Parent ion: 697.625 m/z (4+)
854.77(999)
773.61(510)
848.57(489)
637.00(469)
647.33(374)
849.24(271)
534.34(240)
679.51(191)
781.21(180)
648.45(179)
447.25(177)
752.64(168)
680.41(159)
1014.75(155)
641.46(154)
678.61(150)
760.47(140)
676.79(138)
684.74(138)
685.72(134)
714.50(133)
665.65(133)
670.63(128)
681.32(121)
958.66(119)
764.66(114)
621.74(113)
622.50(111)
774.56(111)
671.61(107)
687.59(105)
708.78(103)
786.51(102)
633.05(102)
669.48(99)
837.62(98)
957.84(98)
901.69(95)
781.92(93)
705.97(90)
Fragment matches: 447.25 (y4); 534.34 (y5); 647.33 (y6); 760.47 (y7); 665.65 (y12(2+)); 773.61 (y14(2+)); 854.77 (y23(3+)); 1014.75 (b18(2+)); 648.45 (y6+i)
Putative IDs:
1. LLPNFIFVANIESKDPTQIISGNEK [0.90]
Mods: none; Share of listed intensity explained: 38%; Cleavages seen: 7 of 24

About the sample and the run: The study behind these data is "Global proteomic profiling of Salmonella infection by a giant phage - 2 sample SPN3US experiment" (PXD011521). The protein sample was treated with trypsin for digestion. Recorded on LTQ Orbitrap Velos. Fragment tolerance: 0.5 m/z.